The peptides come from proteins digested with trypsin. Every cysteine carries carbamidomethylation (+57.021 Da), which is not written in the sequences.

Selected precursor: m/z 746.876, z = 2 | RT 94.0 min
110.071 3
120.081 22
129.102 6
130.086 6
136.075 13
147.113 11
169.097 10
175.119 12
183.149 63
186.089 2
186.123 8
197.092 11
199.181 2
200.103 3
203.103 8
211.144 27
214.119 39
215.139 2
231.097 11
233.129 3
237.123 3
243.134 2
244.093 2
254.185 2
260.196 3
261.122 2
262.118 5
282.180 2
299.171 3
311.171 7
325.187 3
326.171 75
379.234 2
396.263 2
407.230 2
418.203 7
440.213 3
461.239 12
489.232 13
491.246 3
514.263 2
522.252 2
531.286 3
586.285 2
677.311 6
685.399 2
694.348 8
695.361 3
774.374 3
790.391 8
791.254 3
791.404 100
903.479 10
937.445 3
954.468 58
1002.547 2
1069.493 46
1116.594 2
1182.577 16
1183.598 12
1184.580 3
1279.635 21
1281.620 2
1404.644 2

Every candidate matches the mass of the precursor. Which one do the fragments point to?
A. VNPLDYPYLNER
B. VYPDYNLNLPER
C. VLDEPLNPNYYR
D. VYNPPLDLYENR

A - VNPLDYPYLNER. Count the b and y ions that match: 11 for A, 1 for B, 1 for C and 3 for D.

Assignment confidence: very strong
What each peak is:
ion	m/z
imm(Y)	136.075
y1+	175.119
int PL-CO	183.149
a2+	186.123
b2-NH3+	197.092
int PL	211.144
b2+	214.119
int YP-CO	233.129
int NE	244.093
int YP	261.122
b3+	311.171
int NPL	325.187
int PLD	326.171
b4-NH3+	407.230
y3+	418.203
int NPLD	440.213
int PLDY	489.232
y4-NH3+	514.263
b5-NH3+	522.252
y4+	531.286
int PLDYP	586.285
y5+	694.348
y6-NH3+	774.374
y6+	791.404
y7-NH3+	937.445
y7+	954.468
y8+	1069.493
y9+	1182.577
y10+	1279.635